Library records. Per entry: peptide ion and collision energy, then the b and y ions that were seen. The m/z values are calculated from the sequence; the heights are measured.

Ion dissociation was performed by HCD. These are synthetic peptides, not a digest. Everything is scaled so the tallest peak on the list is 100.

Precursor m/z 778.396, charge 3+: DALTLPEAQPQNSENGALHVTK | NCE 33
147.1128 21 y(1)
187.0713 46 b(2)
248.1605 6 y(2)
300.1554 19 b(3)
347.2289 8 y(3)
401.2031 18 b(4)
484.2878 11 y(4)
597.3719 6 y(5)
697.8548 21 y(13)^2+
725.4304 4 y(7)
839.4734 6 y(8)
910.4503 38 y(17)^2+
1043.5137 100 b(20)^2+
1055.5480 8 y(10)
1169.5909 9 y(11)
1394.7023 77 y(13)

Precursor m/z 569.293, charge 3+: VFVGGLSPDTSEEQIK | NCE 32
147.1128 100 y(1)
247.1441 53 b(2)
260.1969 20 y(2)
346.2125 5 b(3)
367.1900 6 y(6)^2+
388.2554 1 y(3)
403.2340 5 b(4)
517.2980 33 y(4)
523.7537 29 y(9)^2+
567.2697 18 y(10)^2+
573.3395 4 b(6)
646.3406 29 y(5)
652.3224 1 y(12)^2+
660.3715 11 b(7)
730.3674 3 y(14)^2+
733.3727 39 y(6)
834.4203 42 y(7)
872.4512 3 b(9)
949.4473 31 y(8)
973.4989 1 b(10)
1046.5000 17 y(9)
1133.5321 1 y(10)
1360.6591 3 y(13)

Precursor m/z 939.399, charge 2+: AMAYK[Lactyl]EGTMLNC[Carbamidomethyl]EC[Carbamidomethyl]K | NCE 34
147.1128 20 y(1)
203.0849 100 b(2)
274.1220 83 b(3)
437.1853 14 b(4)
710.2596 57 y(5)

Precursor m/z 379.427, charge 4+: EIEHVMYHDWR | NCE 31
175.1190 28 y(1)
205.0996 4 y(4)^3+
238.6162 1 y(3)^2+
243.1339 3 b(2)
307.1457 37 y(4)^2+
347.1604 3 b(8)^3+
361.1983 100 y(2)
372.1765 1 b(3)
381.8433 58 y(8)^3+
388.6774 35 y(5)^2+
424.8575 16 y(9)^3+
454.1976 28 y(6)^2+
462.5522 3 y(10)^3+
476.2252 41 y(3)
503.7318 36 y(7)^2+
509.2354 1 b(4)
572.2613 10 y(8)^2+
577.7504 1 b(9)^2+
613.2841 20 y(4)
636.7826 2 y(9)^2+
776.3475 15 y(5)
907.3879 8 y(6)
1006.4564 3 y(7)